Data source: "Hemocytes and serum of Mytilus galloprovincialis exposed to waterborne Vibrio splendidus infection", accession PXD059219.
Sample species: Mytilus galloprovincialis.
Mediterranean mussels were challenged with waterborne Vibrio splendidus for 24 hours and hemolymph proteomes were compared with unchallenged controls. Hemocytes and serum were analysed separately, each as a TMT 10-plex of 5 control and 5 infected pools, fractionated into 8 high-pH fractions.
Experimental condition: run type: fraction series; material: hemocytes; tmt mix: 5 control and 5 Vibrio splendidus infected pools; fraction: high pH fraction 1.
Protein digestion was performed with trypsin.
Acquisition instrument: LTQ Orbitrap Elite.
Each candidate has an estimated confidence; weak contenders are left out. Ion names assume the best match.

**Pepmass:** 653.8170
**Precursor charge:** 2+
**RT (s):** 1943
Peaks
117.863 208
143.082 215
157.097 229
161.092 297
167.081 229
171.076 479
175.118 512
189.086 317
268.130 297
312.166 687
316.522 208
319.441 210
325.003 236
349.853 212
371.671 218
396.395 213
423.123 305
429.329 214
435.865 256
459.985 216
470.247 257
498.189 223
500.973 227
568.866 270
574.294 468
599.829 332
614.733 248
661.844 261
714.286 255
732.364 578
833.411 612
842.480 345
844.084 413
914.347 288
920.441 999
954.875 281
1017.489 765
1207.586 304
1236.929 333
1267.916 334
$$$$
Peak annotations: 175.118 y1 +R; 574.294 y6; 732.364 y8 +SA; 833.411 y9 +T; 920.441 y10 +S; 1017.489 y11 +P; 189.086 b2 +TS; 312.166 y3-NH3; 171.076 b2-H2O; 161.092 a2; 143.082 int AA
Top candidate: TSTPSTSAASSPGR - 0.99
Molecular formula: C51H87N17O23
Calculated mass: 1305.6161 Da
Cleavages seen: 7 of 13
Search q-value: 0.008
Protein match: Lamin B (MGAL_10B030651, A0A8B6EC67)
Species: Mytilus galloprovincialis
Residues whose order the peaks leave open: T1-S2, S7-A8, A9-G13